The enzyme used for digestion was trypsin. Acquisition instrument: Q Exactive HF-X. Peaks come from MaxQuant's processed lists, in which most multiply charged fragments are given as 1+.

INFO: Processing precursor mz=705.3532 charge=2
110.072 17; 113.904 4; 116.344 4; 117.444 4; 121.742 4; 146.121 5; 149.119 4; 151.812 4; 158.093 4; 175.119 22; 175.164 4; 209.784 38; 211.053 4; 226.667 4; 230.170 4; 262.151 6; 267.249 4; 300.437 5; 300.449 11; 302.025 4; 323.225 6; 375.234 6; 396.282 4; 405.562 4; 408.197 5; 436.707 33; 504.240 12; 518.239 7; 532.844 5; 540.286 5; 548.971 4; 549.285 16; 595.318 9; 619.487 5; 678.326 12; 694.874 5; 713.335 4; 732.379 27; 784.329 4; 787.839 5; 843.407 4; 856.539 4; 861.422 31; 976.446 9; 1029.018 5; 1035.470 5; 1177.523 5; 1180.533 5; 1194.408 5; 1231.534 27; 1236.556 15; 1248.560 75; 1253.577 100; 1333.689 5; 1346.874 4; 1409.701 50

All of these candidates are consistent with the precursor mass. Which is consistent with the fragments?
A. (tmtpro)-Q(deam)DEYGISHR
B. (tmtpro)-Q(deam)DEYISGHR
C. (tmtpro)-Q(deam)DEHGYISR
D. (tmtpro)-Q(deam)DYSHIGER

(tmtpro)-Q(deam)DEHGYISR, listed as C. Counting the matched b and y ions gives 6 for A, 6 for B, 13 for C and 4 for D.

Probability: 0.99
Explained peaks: [(175.119, "y1"), (262.151, "y2"), (375.234, "y3"), (595.318, "y5"), (732.379, "y6"), (861.422, "y7"), (976.446, "y8"), (549.285, "b2"), (678.326, "b3"), (408.197, "b4++"), (436.707, "b5++"), (1035.470, "b6"), (518.239, "b6++"), (158.093, "y1-NH3"), (843.407, "y7-H2O"), (1409.701, "precursor"), (110.072, "H immonium")]